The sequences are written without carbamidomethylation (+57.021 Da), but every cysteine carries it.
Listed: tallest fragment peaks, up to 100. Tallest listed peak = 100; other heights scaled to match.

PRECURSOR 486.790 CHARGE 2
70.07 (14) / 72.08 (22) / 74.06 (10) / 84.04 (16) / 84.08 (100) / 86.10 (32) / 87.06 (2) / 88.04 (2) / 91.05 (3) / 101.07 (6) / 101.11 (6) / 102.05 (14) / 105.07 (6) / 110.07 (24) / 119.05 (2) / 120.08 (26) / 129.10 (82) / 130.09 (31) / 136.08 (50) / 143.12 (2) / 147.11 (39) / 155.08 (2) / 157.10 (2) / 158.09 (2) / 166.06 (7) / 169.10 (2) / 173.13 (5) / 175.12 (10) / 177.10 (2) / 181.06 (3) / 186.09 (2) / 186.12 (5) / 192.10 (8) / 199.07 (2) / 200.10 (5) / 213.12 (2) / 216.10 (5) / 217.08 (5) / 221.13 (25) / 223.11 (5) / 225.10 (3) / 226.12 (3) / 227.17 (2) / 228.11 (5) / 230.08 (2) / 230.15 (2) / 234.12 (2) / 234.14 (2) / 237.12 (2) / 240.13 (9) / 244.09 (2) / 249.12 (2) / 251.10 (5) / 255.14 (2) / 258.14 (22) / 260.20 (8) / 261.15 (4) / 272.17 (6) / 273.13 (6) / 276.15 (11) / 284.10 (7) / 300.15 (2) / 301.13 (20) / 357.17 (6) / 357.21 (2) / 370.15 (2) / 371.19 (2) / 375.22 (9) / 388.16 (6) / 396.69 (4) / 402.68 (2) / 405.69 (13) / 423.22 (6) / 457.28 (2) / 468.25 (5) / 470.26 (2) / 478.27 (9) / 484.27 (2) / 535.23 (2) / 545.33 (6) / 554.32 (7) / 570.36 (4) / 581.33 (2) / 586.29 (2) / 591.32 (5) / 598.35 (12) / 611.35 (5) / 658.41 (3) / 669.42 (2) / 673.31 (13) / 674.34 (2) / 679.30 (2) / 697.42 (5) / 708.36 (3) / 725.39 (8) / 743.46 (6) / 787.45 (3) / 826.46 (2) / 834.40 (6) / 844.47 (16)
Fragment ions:
- 72.08: Imm-V
- 84.04: Imm-E-H2O
- 84.08: Imm-K-NH3
- 86.10: Imm-L/I
- 101.11: a1
- 102.05: Imm-E
- 129.10: y1-H2O
- 130.09: y1-NH3
- 147.11: y1
- 169.10: b2-NH3
- 186.12: b2
- 258.14: y2-H2O
- 276.15: y2
- 300.15: GEL internal
- 357.17: GELG internal
- 357.21: y3-H2O
- 375.22: y3
- 478.27: parent-NH3++
- 545.33: y5
- 570.36: a6
- 581.33: b6-NH3
- 598.35: b6
- 658.41: y6
- 669.42: a7
- 697.42: b7
- 787.45: y7
- 826.46: b8
- 844.47: y8
Putative IDs:
1. KGELGIVEK (99%)
PTMs: none
Explained intensity: 52%
Bond coverage: 7 of 8
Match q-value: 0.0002
Protein: 3'(2'),5'-bisphosphate nucleotidase 1 (MEDL_40143, A0A8S3TD23)
Position in protein: 32-40
Species: Mytilus edulis
Order not shown by the fragments: G5-I6

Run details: The material is from Mytilus edulis. The sample: material: digestive gland mitochondria; extract: phosphoprotein enrichment; treatment: normoxic control. The proteins had been digested by trypsin. Source instrument: Q Exactive.